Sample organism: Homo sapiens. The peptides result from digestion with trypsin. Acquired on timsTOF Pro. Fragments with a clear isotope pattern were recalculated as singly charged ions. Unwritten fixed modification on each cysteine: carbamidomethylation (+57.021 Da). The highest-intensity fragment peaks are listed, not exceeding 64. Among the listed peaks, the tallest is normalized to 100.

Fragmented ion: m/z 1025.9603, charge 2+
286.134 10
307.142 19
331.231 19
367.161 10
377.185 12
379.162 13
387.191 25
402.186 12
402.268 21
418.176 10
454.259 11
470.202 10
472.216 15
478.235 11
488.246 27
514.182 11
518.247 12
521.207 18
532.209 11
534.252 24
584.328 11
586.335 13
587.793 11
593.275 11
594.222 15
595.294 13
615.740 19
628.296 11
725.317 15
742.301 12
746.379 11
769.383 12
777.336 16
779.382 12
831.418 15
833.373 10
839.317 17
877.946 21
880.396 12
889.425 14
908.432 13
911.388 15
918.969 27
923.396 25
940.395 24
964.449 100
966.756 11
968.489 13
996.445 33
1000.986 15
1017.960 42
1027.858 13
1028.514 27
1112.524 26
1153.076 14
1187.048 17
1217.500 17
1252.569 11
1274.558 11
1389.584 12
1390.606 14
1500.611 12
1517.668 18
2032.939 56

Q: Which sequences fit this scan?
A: VADTFQDYFGECSEAAIK (confident, 99%)

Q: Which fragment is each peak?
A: y3 = 331.23, y4 = 402.27, y9 = 964.45, y11 = 1274.56, y12 = 1389.58, y13 = 1517.67, b3 = 286.13, b4 = 387.19, b5 = 534.25, b7 = 777.34, b8 = 940.40, y13-17 = 1500.61

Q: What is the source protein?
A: AP-3 complex subunit mu-1 (AP3M1, Q9Y2T2), residues 86 to 103.

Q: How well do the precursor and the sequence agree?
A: Using the theoretical m/z of 1025.9568, one obtains an error of +3.4 ppm.

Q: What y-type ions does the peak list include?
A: y3, y4, y9, y11, y12 and y13.

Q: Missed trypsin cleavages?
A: No missed sites.